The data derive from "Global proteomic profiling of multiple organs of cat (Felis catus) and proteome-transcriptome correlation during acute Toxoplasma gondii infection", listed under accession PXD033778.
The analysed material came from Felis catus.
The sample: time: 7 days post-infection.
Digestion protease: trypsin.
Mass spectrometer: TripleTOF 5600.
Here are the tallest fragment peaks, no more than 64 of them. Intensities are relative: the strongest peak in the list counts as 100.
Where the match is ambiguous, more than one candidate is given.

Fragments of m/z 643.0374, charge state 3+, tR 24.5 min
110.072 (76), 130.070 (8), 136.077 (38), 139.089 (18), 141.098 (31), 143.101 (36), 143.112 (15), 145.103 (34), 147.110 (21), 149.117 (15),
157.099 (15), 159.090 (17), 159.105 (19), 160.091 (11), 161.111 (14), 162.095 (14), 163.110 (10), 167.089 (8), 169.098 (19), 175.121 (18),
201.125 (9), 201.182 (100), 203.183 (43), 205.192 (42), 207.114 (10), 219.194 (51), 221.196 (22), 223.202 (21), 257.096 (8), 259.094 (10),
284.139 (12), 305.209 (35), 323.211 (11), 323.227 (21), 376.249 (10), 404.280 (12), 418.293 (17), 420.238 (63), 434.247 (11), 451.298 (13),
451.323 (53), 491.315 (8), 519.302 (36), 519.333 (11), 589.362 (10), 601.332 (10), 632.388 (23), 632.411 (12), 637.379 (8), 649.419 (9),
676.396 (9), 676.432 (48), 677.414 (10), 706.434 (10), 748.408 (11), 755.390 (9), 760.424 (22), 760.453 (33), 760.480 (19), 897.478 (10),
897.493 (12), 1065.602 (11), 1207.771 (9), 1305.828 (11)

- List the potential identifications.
  (itraq8)-DVLQHPAWPQK(itraq8) (0.99)

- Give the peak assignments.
  imm(H) = 110.072, imm(W) = 159.090, b1 = 420.238, y1 = 451.323, a2 = 491.315, b2 = 519.302, b3 = 632.388, y3 = 676.432, b4 = 760.453, b5 = 897.493, b7 = 1065.602

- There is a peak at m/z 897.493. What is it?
  m/z 897.493 is b5: the first 5 residues (DVLQH), charge 1+.

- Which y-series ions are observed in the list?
  y1 and y3.

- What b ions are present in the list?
  b1, b2, b3, b4, b5 and b7.

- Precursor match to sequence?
  Theory gives m/z 643.0385; the error is then -1.7 ppm.